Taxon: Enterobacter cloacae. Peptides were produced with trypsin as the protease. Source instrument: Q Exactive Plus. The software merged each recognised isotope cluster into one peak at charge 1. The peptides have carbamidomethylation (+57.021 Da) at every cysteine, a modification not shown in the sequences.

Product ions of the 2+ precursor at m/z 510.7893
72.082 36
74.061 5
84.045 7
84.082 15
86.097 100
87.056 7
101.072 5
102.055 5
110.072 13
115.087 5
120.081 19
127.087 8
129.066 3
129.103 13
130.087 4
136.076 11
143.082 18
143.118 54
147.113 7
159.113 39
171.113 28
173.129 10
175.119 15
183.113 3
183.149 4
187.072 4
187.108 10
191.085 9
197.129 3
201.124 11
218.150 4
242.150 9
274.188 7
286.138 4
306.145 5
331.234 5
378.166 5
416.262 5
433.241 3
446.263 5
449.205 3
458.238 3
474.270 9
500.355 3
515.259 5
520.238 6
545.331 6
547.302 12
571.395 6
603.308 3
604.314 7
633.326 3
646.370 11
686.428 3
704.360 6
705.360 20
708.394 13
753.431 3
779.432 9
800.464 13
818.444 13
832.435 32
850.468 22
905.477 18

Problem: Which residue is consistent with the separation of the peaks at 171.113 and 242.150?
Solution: Gap: 71.037 | Match: alanine (A) | Residue mass: 71.037

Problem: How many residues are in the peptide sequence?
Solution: Residues: 10.

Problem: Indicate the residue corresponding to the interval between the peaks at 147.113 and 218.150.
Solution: The spacing of 71.037 matches alanine (A), whose residue mass is 71.037.

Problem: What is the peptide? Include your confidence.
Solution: AVAAYVDIAK
Chance of being right: 99%
Close rivals: none found

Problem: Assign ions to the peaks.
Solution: 147.113 is y1, 218.150 is y2, 331.234 is y3, 446.263 is y4, 545.331 is y5, 708.394 is y6, 779.432 is y7, 850.468 is y8, 171.113 is b2, 242.150 is b3, 129.103 is y1-H2O, 130.087 is y1-NH3, 201.124 is y2-NH3, 458.238 is b5-H2O, 143.118 is a2, 115.087 is int. AA-CO, 143.082 is int. AA, 306.145 is int. AAY, 378.166 is int. YVD, 449.205 is int. AYVD, 72.082 is imm(V), 84.082 is imm(K-NH3), 86.097 is imm(L/I), 136.076 is imm(Y)

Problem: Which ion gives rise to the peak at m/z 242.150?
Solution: Identity of m/z 242.150: b3 - the first 3 residues (AVA), charge 1+.

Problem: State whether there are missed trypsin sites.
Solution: There are none.